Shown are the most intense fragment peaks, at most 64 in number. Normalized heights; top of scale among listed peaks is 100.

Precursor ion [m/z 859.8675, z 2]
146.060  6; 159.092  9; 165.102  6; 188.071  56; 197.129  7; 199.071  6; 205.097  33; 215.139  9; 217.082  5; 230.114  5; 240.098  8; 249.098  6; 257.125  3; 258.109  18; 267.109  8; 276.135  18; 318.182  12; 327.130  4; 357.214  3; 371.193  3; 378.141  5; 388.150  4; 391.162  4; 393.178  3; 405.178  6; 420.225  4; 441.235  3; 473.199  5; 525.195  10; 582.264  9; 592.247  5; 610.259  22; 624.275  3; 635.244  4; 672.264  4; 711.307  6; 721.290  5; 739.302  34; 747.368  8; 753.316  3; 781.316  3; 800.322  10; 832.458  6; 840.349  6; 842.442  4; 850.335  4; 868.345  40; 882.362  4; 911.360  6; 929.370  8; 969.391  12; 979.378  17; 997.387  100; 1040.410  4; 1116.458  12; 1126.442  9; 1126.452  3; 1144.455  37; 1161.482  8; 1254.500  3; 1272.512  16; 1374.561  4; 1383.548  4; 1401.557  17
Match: DTQQHEEEFQEIW
Match confidence: high, 99%
PTMs: none | Chemical formula: C75H103N19O28 | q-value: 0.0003 | Organism: Caenorhabditis elegans
Annotated peaks:
* 159.09 = imm W
* 199.07 = b2-18
* 205.10 = y1
* 217.08 = b2
* 230.11 = internal TQ
* 240.10 = internal QE-18
* 249.10 = internal HE-18
* 257.13 = internal QQ
* 258.11 = internal QE
* 267.11 = internal HE
* 276.14 = internal FQ
* 318.18 = y2
* 327.13 = b3-18
* 371.19 = internal QEI
* 405.18 = internal EFQ
* 473.20 = b4
* 525.20 = internal HEEE
* 582.26 = a5
* 592.25 = b5-18
* 610.26 = b5
* 711.31 = a6
* 721.29 = b6-18
* 739.30 = b6
* 840.35 = a7
* 850.34 = b7-18
* 868.35 = b7
* 969.39 = a8
* 979.38 = b8-18
* 997.39 = b8
* 1116.46 = a9
* 1126.44 = b9-18
* 1144.46 = b9
* 1254.50 = b10-18
* 1272.51 = b10
* 1383.55 = b11-18
* 1401.56 = b11

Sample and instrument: Taxon: Caenorhabditis elegans. The proteins underwent chymotrypsin digestion.